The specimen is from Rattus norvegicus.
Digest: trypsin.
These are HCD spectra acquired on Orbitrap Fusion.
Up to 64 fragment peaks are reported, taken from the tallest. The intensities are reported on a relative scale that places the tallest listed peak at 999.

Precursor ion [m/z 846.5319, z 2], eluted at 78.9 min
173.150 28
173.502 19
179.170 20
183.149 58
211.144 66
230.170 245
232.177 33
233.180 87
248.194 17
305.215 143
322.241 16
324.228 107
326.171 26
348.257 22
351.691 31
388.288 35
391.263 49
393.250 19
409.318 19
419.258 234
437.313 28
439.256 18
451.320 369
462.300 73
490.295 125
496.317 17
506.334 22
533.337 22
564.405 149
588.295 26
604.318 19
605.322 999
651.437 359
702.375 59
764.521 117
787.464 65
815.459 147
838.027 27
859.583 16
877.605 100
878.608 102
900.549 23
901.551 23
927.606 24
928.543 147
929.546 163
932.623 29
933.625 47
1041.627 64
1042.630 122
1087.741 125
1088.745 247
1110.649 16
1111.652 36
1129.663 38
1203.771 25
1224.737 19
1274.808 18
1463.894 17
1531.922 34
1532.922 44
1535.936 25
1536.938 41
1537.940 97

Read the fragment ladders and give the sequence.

The precursor appears at m/z 846.5319 with charge 2+; its neutral mass is 1691.049 Da.

y fragments, read from the C-terminus, starting with one water and one proton (19.018):
y1 451.320: +432.302 = K(+304.21)
y2 564.405: +113.085 = L/I
y3 651.437: +87.032 = S
y4 764.521: +113.084 = L/I
y5 877.605: +113.084 = L/I
y7 1087.741: +210.136 = tentatively L/I + P, order unknown
Gap from the last y ion to MH+: 604.32 = tentatively H + Y, or N + W, after taking off the terminal +304.21, order unknown

b ions in order from the N-terminus, measured from a proton (1.007):
b1 419.258: +418.251 = N with the terminal +304.21
b2 490.295: +71.037 = A
b3 605.322: +115.027 = D
b4 702.375: +97.053 = P
b5 815.459: +113.084 = L/I
b6 928.543: +113.084 = L/I
b7 1041.627: +113.084 = L/I
What is left from the last b ion to MH+ less water: 632.42 = an unassigned stretch

Matched peptide: (+304.21)-NADPILISLK(+304.21). Calculated mass: 1691.048 Da. Telling L from I takes more than these masses.

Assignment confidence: 99%
Fragment ions: 183.15 is internal-PI-CO | 211.14 is internal-PI | 305.22 is tag ion | 324.23 is internal-PIL | 326.17 is internal-DPI | 391.26 is a1 | 419.26 is b1 | 437.31 is internal-PILI | 439.26 is internal-DPIL | 451.32 is y1 | 462.30 is a2 | 490.30 is b2 | 564.41 is y2 | 588.30 is b3-NH3 | 605.32 is b3 | 651.44 is y3 | 702.38 is b4 | 764.52 is y4 | 787.46 is a5 | 815.46 is b5 | 877.61 is y5 | 878.61 is y5 13C | 900.55 is a6 | 901.55 is a6 13C | 928.54 is b6 | 929.55 is b6 13C | 1041.63 is b7 | 1087.74 is y7 | 1110.65 is b8-H2O